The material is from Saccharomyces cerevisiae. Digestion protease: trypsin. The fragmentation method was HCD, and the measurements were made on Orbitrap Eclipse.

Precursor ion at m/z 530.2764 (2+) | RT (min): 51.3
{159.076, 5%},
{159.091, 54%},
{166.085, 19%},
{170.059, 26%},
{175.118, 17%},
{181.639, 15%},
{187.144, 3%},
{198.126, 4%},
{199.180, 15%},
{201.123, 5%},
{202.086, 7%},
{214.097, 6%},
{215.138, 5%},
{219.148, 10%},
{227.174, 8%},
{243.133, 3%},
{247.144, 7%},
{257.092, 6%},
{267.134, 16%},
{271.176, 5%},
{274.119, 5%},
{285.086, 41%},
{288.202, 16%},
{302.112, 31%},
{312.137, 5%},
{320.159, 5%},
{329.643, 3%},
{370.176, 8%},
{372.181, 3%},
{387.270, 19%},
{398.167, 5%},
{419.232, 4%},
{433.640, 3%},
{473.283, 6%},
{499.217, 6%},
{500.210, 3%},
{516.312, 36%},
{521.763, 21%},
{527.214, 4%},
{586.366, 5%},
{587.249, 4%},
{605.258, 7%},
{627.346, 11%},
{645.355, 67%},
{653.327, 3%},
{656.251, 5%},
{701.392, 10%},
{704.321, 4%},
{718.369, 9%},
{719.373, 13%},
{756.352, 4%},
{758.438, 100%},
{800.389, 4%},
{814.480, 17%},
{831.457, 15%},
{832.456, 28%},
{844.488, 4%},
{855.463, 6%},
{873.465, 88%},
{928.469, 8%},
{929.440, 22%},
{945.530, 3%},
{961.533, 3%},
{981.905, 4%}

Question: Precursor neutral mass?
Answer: The value is 1058.538 Da, the product of (m/z − 1.00728) and 2.

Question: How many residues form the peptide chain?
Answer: It contains 8 residues.

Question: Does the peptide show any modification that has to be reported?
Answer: Negative.

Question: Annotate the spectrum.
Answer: 175.118 -> y1; 288.202 -> y2; 387.270 -> y3; 516.312 -> y4; 645.355 -> y5; 758.438 -> y6; 873.465 -> y7; 302.112 -> b2; 271.176 -> y2-NH3; 627.346 -> y5-H2O; 855.463 -> y7-H2O; 274.119 -> a2; 521.763 -> p-NH3^2; 215.138 -> IE-CO internal; 243.133 -> IE internal; 159.091 -> W immonium

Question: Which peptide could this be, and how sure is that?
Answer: WDIEEVIR (99%)

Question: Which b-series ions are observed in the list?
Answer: b2.

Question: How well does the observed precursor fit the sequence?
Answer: Since the calculated m/z is 530.2771, the error works out to -1.3 ppm.

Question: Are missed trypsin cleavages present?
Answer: Zero.

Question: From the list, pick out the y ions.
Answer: y1, y2, y3, y4, y5, y6 and y7.